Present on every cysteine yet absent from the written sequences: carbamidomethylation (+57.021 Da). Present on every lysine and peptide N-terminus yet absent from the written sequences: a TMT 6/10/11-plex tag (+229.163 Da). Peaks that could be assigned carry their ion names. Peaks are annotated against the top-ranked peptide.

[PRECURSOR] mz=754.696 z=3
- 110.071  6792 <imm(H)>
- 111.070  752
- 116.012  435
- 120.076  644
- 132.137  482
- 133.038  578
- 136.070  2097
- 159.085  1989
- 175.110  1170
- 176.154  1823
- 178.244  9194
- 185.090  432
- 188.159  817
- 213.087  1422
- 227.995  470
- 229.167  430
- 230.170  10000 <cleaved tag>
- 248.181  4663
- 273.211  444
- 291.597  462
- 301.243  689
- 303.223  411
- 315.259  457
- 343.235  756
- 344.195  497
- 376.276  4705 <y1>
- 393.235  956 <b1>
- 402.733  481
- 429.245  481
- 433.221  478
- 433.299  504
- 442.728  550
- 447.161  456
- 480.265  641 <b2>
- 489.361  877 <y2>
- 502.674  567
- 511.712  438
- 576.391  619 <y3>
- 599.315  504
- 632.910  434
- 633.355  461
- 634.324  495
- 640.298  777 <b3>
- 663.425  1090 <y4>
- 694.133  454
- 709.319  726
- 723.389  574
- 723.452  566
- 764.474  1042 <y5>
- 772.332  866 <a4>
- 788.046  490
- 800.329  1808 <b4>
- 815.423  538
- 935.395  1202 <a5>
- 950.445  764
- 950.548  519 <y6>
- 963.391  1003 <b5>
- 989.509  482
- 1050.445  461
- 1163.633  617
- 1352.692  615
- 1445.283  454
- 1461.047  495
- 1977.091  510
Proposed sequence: YSCCYHPDWTSSIK (99%)
Modified residues: only the fixed ones
Molecular formula: C95[13C]8H150N22[15N]2O29S2
Monoisotopic mass: 2261.0651 Da
Explained intensity: 42%
Cleavages seen: 11 of 13
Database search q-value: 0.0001
From protein: Immunoglobulin superfamily member 1 (IGSF1, Q8N6C5)
Location: 1036-1049

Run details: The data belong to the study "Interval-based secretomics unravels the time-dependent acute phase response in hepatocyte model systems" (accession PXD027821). Taxon: Homo sapiens. Peptides were generated by digestion with trypsin. Recorded on Q Exactive.